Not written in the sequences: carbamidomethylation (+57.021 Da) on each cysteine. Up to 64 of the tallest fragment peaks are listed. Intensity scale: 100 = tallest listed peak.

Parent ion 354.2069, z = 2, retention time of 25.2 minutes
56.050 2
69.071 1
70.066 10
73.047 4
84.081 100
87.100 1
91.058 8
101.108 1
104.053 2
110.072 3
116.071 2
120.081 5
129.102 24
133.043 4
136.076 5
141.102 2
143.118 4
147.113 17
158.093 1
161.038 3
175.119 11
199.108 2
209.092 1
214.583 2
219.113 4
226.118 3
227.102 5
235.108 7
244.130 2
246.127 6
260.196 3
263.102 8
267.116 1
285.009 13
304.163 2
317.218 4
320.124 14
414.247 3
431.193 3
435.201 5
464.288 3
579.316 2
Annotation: y1 147.113 | y2 260.196 | b2 219.113 | y1-H2O 129.102 | imm. K-NH3 84.081 | imm. K 101.108 | imm. F 120.081
Suggested sequence: AFASAIK
Match confidence: 0.90
Lower-ranked matches: nothing close
Modifications: none; Chemical formula: C33H54N8O9; Precursor error: -3.0 ppm; Matched intensity: 51%; Species: Saccharomyces cerevisiae; Precursor neutral mass: 706.399 Da

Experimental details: Species: Saccharomyces cerevisiae. The peptides result from digestion with trypsin. Run on Q Exactive HF.